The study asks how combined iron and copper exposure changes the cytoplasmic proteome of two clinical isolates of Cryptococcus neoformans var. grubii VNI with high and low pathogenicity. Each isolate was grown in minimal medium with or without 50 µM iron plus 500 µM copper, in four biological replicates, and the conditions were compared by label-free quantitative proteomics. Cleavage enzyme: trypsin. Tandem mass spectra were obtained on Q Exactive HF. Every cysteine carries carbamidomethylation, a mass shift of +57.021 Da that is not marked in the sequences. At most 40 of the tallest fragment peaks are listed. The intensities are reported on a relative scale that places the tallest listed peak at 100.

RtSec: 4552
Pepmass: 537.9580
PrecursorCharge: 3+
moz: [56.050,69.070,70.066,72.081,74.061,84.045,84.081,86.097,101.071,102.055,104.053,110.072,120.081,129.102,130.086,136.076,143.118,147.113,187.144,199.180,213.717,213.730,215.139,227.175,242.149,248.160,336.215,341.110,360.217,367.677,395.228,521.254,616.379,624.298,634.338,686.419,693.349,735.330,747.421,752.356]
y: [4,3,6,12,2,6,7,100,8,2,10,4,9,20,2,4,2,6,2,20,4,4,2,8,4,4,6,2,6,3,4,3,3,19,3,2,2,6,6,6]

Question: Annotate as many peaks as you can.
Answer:
mz,ion
147.113,y1
74.061,y1 2+
248.160,y2
395.228,y3
624.298,y6
752.356,y7
693.349,y12 2+
227.175,b2
616.379,b5
747.421,b6
129.102,y1-H2O
130.086,y1-NH3
735.330,y7-NH3
367.677,y7-H2O 2+
199.180,a2
242.149,int. IQ
521.254,int. KNFM
84.045,imm. Q-NH3
84.081,imm. K-NH3
86.097,imm. L/I
101.071,imm. Q
104.053,imm. M
120.081,imm. F

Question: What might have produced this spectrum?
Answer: IIKNFMIQGGDFTK
Certainty: secure

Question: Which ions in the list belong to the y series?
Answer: y1, y2, y3, y6, y7 and y12.